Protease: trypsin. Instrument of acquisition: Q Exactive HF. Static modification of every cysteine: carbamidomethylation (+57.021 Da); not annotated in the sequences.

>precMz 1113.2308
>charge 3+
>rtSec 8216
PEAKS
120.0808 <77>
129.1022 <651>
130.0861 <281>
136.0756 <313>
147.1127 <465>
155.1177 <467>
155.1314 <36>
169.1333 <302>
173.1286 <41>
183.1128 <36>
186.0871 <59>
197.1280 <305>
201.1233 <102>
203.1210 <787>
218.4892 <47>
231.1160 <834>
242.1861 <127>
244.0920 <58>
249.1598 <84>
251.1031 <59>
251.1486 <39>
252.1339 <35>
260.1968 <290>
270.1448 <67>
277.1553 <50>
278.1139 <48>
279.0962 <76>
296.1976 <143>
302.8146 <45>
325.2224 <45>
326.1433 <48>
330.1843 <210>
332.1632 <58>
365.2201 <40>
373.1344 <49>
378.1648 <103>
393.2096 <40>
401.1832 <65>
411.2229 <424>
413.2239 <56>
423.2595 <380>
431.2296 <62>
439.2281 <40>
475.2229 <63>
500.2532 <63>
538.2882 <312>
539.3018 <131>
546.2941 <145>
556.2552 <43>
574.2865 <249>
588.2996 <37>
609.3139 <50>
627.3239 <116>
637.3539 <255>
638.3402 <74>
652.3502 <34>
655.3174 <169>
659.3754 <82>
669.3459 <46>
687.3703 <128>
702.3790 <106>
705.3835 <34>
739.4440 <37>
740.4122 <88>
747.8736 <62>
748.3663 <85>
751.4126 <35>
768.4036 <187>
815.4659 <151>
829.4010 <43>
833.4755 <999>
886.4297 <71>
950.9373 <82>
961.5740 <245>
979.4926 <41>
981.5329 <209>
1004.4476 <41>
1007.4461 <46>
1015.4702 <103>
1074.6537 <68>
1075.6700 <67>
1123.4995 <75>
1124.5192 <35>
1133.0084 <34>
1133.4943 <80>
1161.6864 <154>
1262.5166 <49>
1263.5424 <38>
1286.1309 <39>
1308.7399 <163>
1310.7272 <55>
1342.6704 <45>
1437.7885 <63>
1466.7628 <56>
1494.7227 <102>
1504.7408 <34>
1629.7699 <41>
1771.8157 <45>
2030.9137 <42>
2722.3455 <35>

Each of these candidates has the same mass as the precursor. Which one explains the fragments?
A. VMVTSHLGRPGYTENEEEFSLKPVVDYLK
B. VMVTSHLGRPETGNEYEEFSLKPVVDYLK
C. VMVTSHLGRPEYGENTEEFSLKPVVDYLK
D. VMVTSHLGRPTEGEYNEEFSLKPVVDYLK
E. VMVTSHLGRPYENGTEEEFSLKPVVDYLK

Candidate D: VMVTSHLGRPTEGEYNEEFSLKPVVDYLK. The matched b and y ions number 23 for A, 23 for B, 23 for C, 26 for D and 23 for E.

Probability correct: 99%
Labelled peaks:
120.08 F immonium
129.10 y1-H2O
130.09 y1-NH3
136.08 Y immonium
147.11 y1
169.13 internal PV-CO
173.13 internal VT-CO
183.11 internal VT-H2O
197.13 internal PV
201.12 internal VT
203.12 a2
231.12 b2
242.19 y2-H2O
244.09 internal NE
249.16 internal YL-CO
251.10 internal DY-CO
251.15 internal HL
260.20 y2
277.16 internal YL
278.11 internal YN
279.10 internal DY
296.20 internal PVV
325.22 internal KPV
326.14 internal TSH
330.18 b3
332.16 internal MVT
373.13 internal NEE
378.16 internal VDY
411.22 internal PVVD
413.22 b8²⁺
423.26 y3
431.23 b4
439.23 internal TSHL
500.25 b5-H2O
538.29 y4
574.29 internal PVVDY
627.32 a6
637.35 y5
655.32 b6
687.37 internal PVVDYL
740.41 a7
747.87 b14²⁺
768.40 b7
815.47 y7-H2O
829.40 b15²⁺
833.48 y7
886.43 b16²⁺
950.94 b17²⁺
961.57 y8
981.53 b9
1015.47 b18²⁺
1074.65 y9
1123.50 b20-H2O²⁺
1161.69 y10
1308.74 y11
1342.67 b24-NH3²⁺
1437.79 y12
1494.72 b14
1504.74 y26²⁺
1771.82 b16